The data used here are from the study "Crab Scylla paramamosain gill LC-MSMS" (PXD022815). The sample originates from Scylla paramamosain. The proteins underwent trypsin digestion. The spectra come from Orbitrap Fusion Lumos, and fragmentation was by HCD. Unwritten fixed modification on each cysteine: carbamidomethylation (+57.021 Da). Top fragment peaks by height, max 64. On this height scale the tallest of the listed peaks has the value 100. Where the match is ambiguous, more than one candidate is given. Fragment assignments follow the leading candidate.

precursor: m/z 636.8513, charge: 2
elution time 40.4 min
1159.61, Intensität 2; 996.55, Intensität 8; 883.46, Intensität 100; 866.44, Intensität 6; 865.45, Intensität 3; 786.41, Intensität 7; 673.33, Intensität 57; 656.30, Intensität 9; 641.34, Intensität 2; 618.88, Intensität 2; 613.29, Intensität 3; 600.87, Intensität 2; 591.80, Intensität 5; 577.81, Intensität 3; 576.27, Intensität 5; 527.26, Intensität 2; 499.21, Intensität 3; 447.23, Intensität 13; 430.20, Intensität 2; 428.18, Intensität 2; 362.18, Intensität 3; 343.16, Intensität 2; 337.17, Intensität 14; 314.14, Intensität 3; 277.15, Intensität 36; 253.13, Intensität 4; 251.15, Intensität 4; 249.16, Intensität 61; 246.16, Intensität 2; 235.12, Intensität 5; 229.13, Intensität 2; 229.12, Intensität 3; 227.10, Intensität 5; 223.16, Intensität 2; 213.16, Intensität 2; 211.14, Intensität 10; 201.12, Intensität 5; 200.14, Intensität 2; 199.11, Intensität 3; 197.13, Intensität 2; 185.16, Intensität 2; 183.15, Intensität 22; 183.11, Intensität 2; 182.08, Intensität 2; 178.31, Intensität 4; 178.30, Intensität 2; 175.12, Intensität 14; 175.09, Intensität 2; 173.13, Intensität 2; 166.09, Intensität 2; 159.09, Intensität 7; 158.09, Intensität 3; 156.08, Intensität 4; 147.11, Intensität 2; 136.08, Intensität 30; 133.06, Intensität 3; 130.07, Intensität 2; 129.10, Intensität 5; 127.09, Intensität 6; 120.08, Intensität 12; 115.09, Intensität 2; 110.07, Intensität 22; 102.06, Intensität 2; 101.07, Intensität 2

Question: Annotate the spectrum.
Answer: y1 (175.12), y2 (246.16), y4 (447.23), y5 (576.27), y6 (673.33), y6^2+ (337.17), y7 (786.41), y8 (883.46), y9 (996.55), y10 (1159.61), b2 (277.15), y1-17 (158.09), y2-17 (229.13), y4-17 (430.20), y6-17 (656.30), y8-18 (865.45), y8-17 (866.44), a2 (249.16), int. IP-28 (183.15), int. PE-28 (199.11), int. IP (211.14), int. PE (227.10), int. PES (314.14), int. PESN (428.18), int. PESNA (499.21), immonium E (102.06), immonium Y (136.08)

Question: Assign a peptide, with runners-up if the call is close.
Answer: {"IYIPLPESNAR": "very strong"}

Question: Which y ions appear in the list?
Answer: y1, y2, y4, y5, y6, y7, y8, y9 and y10.

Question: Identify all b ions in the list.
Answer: b2.